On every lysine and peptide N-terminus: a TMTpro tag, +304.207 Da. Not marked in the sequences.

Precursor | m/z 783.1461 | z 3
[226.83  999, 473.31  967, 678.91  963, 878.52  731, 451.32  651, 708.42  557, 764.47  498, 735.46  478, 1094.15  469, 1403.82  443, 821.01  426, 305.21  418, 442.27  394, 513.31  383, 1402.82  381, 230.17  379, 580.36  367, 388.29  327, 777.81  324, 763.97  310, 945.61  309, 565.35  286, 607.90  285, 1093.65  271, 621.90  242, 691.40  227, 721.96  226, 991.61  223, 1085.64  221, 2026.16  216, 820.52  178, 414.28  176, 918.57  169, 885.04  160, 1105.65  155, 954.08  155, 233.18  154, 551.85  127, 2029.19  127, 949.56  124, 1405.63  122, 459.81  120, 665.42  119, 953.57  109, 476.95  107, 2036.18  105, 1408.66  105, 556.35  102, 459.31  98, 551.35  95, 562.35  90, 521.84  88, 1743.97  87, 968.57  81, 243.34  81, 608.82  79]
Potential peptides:
- HAKPSINIGIQEK | 99%
Modified residues: only the fixed ones; Monoisotopic mass: 2346.4205 Da; Explained intensity: 60%; Cleavages seen: 12 of 12; From protein: Probable DNA-binding stress protein (Bd1236, Q6MNL2); Position in protein: 10-22; Neutral mass: 2346.416 Da; Order not shown by the fragments: none
Peak assignments:
[226.83  999 (unknown), 473.31  967 (b3^2), 678.91  963 (b7^2), 878.52  731 (y5), 451.32  651 (y1), 708.42  557 (y3), 764.47  498 (b9^2 iso1), 735.46  478 (b8^2), 1094.15  469 (unknown), 1403.82  443 (y10 iso1), 821.01  426 (unknown), 305.21  418 (intact tag), 442.27  394 (b1), 513.31  383 (b2), 1402.82  381 (y10), 230.17  379 (unknown), 580.36  367 (y2), 388.29  327 (unknown), 777.81  324 (unknown), 763.97  310 (b9^2), 945.61  309 (b3), 565.35  286 (b5^2), 607.90  285 (unknown), 1093.65  271 (unknown), 621.90  242 (b6^2), 691.40  227 (y3-17), 721.96  226 (unknown), 991.61  223 (y6), 1085.64  221 (unknown), 2026.16  216 (unknown), 820.52  178 (b10^2), 414.28  176 (a1), 918.57  169 (unknown), 885.04  160 (unknown), 1105.65  155 (y7), 954.08  155 (unknown), 233.18  154 (unknown), 551.85  127 (unknown), 2029.19  127 (unknown), 949.56  124 (unknown), 1405.63  122 (unknown), 459.81  120 (unknown), 665.42  119 (unknown), 953.57  109 (unknown), 476.95  107 (unknown), 2036.18  105 (unknown), 1408.66  105 (unknown), 556.35  102 (b5-18^2), 459.31  98 (unknown), 551.35  95 (unknown), 562.35  90 (y2-18), 521.84  88 (b4^2), 1743.97  87 (unknown), 968.57  81 (unknown), 243.34  81 (unknown), 608.82  79 (unknown)]

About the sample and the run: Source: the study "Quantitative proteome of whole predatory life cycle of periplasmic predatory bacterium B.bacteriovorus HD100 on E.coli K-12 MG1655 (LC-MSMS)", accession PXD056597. Organism(s): Bdellovibrio bacteriovorus HD100. Experimental condition: strain: HD100 and K-12 MG1655; material: cell pellet; genotype: wild type; medium: Ca/HEPES buffer. Proteolytic enzyme: trypsin. MS used: Orbitrap Fusion Lumos.